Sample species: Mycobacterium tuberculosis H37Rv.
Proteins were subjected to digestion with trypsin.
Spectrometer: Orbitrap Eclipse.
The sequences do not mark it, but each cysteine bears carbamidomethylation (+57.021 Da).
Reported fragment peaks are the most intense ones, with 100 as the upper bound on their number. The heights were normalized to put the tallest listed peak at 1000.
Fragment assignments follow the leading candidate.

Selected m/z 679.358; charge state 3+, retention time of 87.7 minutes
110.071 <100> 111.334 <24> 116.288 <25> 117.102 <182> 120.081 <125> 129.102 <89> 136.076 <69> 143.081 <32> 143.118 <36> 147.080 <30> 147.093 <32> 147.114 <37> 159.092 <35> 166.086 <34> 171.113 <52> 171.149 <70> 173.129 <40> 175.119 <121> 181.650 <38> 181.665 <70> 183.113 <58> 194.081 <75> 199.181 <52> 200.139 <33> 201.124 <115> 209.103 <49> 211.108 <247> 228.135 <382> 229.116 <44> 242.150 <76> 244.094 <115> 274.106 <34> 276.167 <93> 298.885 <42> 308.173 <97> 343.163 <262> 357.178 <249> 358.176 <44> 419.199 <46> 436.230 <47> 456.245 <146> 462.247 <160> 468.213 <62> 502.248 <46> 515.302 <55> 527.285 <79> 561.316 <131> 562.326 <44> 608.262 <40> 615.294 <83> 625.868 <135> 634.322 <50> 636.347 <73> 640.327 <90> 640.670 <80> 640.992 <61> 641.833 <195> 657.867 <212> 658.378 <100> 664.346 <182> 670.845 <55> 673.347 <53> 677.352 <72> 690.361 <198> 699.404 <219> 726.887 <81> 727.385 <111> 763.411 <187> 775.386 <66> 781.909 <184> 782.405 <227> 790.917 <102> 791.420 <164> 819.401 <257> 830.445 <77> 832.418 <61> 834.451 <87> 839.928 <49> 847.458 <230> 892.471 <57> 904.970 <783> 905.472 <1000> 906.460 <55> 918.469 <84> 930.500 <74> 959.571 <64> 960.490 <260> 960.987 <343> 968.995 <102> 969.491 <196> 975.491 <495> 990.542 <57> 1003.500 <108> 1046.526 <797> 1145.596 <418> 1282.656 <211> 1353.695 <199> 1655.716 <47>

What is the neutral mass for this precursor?
Taking the proton mass 1.00728 off the m/z and then multiplying by 3 gives 2035.052 Da.

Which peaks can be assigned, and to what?
175.119 is y1 +R, 276.167 is y2 +T, 462.247 is y3 +W, 561.316 is y4 +V, 690.361 is y5 +E, 819.401 is y6 +E, 918.469 is y7 +V, 975.491 is y8 +G, 1046.526 is y9 +A, 1145.596 is y10 +V, 1282.656 is y11 +H, 641.833 is y11++, 1353.695 is y12 +A, 677.352 is y12++, 726.887 is y13++ +V, 790.917 is y14++ +Q, 847.458 is y15++ +I, 904.970 is y16++ +D, 968.995 is y17++ +Q, 228.135 is b2 +VQ, 343.163 is b3 +D, 456.245 is b4 +I, 990.542 is b9, 781.909 is y14-H2O++, 782.405 is y14-NH3++, 960.490 is y17-NH3++, 211.108 is b2-NH3, 200.139 is a2, 673.347 is precursor-H2O+++, 143.118 is VA-CO internal, 171.113 is VA internal, 209.103 is AH internal, 242.150 is IQ internal, 244.094 is QD internal, 308.173 is VAH internal, 357.178 is QDI internal, 436.230 is QVAH internal, 110.071 is imm(H), 159.092 is imm(W), 727.385 is y13++ isotope, 791.420 is y14++ isotope, 905.472 is y16++ isotope, 960.987 is y17-NH3++ isotope, 969.491 is y17++ isotope

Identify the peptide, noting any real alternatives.
VQDIQVAHVAGVEEVWTR, 99%

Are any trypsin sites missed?
Count: 0.

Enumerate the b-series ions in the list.
b2, b3, b4 and b9.

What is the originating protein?
Conserved protein (Rv0443, O53728), residues 56 to 73.